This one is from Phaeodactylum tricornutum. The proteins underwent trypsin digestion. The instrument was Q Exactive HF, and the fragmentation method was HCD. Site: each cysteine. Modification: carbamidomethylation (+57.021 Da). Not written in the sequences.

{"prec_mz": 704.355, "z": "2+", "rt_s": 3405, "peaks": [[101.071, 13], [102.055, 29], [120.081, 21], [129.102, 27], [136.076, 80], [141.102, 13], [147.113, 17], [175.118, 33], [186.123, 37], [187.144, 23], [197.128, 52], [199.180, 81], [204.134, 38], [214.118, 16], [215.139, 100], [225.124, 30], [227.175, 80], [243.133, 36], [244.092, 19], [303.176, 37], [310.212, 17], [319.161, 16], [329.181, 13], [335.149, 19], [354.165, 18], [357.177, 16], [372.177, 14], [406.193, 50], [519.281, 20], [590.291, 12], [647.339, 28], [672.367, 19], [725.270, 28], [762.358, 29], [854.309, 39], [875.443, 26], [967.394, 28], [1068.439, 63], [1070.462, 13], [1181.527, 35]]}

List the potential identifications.
ILITLECTECR (confidence 99%)

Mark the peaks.
102.06 immonium E, 175.12 y1, 199.18 a2, 227.18 b2, 335.15 y2, 725.27 y5, 854.31 y6, 967.39 y7, 1068.44 y8, 1181.53 y9

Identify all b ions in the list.
b2.